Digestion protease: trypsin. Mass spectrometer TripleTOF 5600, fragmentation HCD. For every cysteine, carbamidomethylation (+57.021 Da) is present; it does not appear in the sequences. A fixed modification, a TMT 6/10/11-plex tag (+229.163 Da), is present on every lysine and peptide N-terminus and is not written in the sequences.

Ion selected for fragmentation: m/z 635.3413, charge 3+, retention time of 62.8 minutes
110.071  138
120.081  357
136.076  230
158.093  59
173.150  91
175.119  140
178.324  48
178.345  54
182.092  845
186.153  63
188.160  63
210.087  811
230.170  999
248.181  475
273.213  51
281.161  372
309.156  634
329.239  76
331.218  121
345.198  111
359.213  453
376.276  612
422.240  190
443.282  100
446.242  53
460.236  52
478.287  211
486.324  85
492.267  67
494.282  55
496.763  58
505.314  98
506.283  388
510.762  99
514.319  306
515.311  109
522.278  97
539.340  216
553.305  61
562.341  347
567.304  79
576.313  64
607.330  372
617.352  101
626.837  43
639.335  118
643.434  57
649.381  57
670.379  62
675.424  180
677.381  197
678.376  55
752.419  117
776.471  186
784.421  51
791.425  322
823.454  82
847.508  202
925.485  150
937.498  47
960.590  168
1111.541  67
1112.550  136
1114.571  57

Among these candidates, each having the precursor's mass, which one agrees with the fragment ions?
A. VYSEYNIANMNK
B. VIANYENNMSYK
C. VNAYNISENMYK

Final answer: C, VNAYNISENMYK. Matches (b and y ions) = 2 for A, 3 for B and 9 for C.

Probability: 99%
Interpreted peaks: 230.170 = intact tag, 376.276 = y1, 791.425 = b5, 514.319 = b3, 136.076 = Y immonium, 539.340 = y2, 677.381 = b4, 443.282 = b2, 486.324 = a3, 329.239 = b1, 670.379 = y3, 784.421 = y4